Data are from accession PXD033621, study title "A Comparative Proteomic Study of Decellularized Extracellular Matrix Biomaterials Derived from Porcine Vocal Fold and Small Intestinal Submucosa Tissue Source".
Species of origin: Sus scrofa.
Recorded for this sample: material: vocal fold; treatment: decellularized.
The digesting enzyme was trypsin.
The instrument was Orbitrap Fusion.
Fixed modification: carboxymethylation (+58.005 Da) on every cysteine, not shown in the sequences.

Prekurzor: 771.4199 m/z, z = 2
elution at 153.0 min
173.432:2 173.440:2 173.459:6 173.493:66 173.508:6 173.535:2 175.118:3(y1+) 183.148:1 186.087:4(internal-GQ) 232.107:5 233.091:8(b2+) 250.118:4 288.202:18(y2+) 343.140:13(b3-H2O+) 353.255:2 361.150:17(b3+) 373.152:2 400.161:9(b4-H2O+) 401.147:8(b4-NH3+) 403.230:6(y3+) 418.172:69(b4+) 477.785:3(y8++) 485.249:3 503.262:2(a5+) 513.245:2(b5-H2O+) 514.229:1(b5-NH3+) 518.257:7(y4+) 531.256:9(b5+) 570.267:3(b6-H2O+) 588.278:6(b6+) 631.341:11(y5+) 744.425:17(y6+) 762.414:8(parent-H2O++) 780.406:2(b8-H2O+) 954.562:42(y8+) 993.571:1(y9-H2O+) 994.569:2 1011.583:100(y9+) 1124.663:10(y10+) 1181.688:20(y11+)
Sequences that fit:
  [Formyl]-FGQGLGPILLDDLR (40%)